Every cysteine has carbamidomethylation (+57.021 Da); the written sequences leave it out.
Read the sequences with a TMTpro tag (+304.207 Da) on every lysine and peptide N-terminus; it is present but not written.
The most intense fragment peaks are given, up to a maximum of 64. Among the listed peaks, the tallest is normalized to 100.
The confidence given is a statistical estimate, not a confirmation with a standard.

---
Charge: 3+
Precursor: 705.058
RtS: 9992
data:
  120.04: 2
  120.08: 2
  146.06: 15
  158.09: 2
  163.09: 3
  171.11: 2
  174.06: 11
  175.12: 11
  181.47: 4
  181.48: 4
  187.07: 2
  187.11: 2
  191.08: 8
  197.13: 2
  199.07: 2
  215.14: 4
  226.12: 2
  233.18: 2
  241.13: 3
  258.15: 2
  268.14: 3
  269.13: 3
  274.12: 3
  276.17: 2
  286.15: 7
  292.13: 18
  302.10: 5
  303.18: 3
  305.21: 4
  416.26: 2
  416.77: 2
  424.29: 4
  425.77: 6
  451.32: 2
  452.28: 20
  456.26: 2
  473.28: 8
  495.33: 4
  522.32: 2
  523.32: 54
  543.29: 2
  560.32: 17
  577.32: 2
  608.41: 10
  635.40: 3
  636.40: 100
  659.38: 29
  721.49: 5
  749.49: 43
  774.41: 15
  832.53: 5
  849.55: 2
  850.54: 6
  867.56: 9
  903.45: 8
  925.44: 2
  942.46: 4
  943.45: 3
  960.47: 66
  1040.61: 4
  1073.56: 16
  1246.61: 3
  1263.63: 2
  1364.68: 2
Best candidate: FALITW(kyn)IGEDVSGLQR, probability 90%
Theoretical neutral mass: 2112.1540 Da; Intensity explained: 84%; Backbone bonds with an ion: 15 of 15; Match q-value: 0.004; Protein: Coactosin-like protein (Cotl1, Q9CQI6); Observed mass: 2112.152 Da; Stretches of unproven order: none
Matched peaks:
b3 636.40
y9 960.47
b2 523.32
b4 749.49
y6 659.38
b1 452.28
int. TW(kyn) 292.13
y5 560.32
y10 1073.56
y7 774.41
y1 175.12
a3 608.41
y4 473.28
y8 903.45
y2-NH3 286.15
b5 850.54
b5-H2O 832.53
a4 721.49
int. GED 302.10
a1 424.29
b6 1040.61
int. IT 215.14
whole tag 305.21
a2 495.33
y9-H2O 942.46
y9-NH3 943.45
y2 303.18
int. TW(kyn)-H2O 274.12
y11-NH3 1246.61
y11 1263.63
int. IT-H2O 197.13
int. GE 187.07
y5-NH3 543.29
immonium F 120.08
y4-NH3 456.26
y12 1364.68
int. VS 187.11
y1-NH3 158.09
int. IG 171.11
y3 416.26
int. SGL 258.15

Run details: The study covers Homo sapiens and Mus musculus. Sample conditions: run type: fraction series; material: hippocampus; tmt channels: wild type and Crbn knockout mice (4 each); fraction: 7. The proteins underwent trypsin digestion. Fragment spectra were generated by HCD and measured on Orbitrap Eclipse.